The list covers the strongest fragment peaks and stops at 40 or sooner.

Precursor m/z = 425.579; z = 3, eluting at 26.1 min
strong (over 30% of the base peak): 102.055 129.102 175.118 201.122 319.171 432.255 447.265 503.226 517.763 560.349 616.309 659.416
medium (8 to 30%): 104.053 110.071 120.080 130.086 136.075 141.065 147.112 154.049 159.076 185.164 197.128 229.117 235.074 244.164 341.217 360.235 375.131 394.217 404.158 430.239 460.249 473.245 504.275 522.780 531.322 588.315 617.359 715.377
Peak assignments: y1 (147.112), y3 (360.235), y4 (447.265), y5 (560.349), y6 (659.416), b3 (404.158), b4 (503.226), b5 (616.309), b6 (715.377), y1-H2O (129.102), y1-NH3 (130.086), y4-NH3 (430.239), a5 (588.315), internal C[Carbamidomethyl]DV (375.131)
Best match: KC[Carbamidomethyl]DVIVISGRK
Estimated confidence: 99%
Molecular formula: C54H99N17O16S | Matched intensity: 50% | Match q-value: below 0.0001 | Taxon: Sparus aurata | Residues whose order the peaks leave open: K1-D3, G9-R10

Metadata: The sample was taken from Sparus aurata. Conditions of this sample: material: skin mucus; treatment: hypoxia. Cleaved with trypsin. Measured on Q Exactive.